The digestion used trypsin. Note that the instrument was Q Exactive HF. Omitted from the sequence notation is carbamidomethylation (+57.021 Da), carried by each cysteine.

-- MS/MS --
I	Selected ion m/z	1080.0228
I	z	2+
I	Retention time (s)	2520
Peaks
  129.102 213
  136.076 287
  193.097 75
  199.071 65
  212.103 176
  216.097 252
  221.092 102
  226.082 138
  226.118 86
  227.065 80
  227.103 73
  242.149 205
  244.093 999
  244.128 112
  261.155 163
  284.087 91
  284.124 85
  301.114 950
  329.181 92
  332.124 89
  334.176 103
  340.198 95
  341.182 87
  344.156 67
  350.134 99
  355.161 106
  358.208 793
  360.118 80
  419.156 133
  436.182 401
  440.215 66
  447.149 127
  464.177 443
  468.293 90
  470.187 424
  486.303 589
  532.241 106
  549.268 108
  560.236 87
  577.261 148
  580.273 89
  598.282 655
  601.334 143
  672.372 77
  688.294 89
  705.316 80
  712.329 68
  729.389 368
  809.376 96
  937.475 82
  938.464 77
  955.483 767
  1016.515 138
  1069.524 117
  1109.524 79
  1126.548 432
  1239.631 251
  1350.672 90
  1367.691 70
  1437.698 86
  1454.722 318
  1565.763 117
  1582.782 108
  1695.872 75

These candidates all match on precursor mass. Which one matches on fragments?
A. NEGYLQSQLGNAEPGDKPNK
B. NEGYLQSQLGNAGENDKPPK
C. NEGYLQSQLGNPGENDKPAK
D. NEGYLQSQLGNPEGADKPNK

Option: D; peptide: NEGYLQSQLGNPEGADKPNK.

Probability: 99%
Ions assigned: 244.093 b2 | 301.114 b3 | 358.208 y3 | 955.483 y9 | 598.282 int(PEGADK) | 486.303 y4 | 464.177 b4 | 1126.548 y11 | 470.187 int(PEGAD) | 436.182 a4 | 729.389 y7 | 1454.722 y14 | 136.076 Imm-Y | 216.097 a2 | 1239.631 y12 | 129.102 y1-H2O | 242.149 int(LQ) | 212.103 int(NP) | 261.155 y2 | 577.261 b5 | 601.334 y5 | 226.082 b2-H2O | 447.149 b4-NH3 | 1069.524 y10 | 1565.763 y15-NH3 | 244.128 y2-NH3 | 1582.782 y15 | 549.268 a5 | 355.161 int(PEGA) | 334.176 int(GYL) | 221.092 int(GY) | 350.134 int(EGY) | 340.198 y3-H2O | 329.181 int(LQS) | 284.087 b3-NH3 | 468.293 y4-H2O | 1350.672 y13-NH3 | 688.294 b6-NH3 | 332.124 int(EGY-H2O) | 560.236 b5-NH3 | 341.182 y3-NH3 | 1437.698 y14-NH3 | 284.124 int(PEG) | 937.475 y9-H2O | 705.316 b6 | 227.065 b2-NH3 | 1109.524 y11-NH3 | 672.372 y6 | 938.464 y9-NH3 | 1695.872 y16 | 193.097 int(GY-CO) | 227.103 int(PE) | 1367.691 y13 | 344.156 int(QSQ)